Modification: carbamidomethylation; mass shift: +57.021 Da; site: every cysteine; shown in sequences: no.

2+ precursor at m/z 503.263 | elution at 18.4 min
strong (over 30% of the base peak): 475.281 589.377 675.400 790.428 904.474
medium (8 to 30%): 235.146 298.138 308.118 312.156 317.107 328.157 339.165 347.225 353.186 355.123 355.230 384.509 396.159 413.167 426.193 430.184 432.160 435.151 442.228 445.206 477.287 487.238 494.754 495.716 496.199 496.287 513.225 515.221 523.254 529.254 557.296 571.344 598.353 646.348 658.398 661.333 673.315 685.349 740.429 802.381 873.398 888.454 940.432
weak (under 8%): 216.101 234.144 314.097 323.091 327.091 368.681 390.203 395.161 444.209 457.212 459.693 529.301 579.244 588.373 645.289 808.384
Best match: TNDSLQISK
ID confidence: 99%
PTMs: none; Molecular formula: C41H72N12O17; Backbone bonds with an ion: 7 of 8; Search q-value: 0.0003; Organism: Flavobacterium johnsoniae; Observed mass: 1004.511 Da
Assignments:
- 234.144: y2
- 347.225: y3
- 475.281: y4
- 588.373: y5
- 675.400: y6
- 790.428: y7
- 904.474: y8
- 216.101: b2
- 571.344: y5-NH3
- 314.097: b3-NH3
- 513.225: b5-H2O
- 494.754: precursor-NH3^2+
- 317.107: int(NDS)
- 355.230: int(LQI)
- 444.209: int(DSLQ)

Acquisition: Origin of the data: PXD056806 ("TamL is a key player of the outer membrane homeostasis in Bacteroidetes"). The sample analysed here came from Flavobacterium johnsoniae. The study asks what the TamA-like lipoprotein TamL does in the Bacteroidota Flavobacterium johnsoniae, using an IPTG-controlled TamL depletion strain. Cells were grown with IPTG (TamL expressed) or without it (TamL depleted), and outer membrane fractions and outer membrane vesicles were compared by label-free proteomics, with lipidomics and pull-downs as further analyses. Sample conditions: medium: CYE medium. Digestion protease: trypsin. Measurements were performed with timsTOF Pro as the instrument.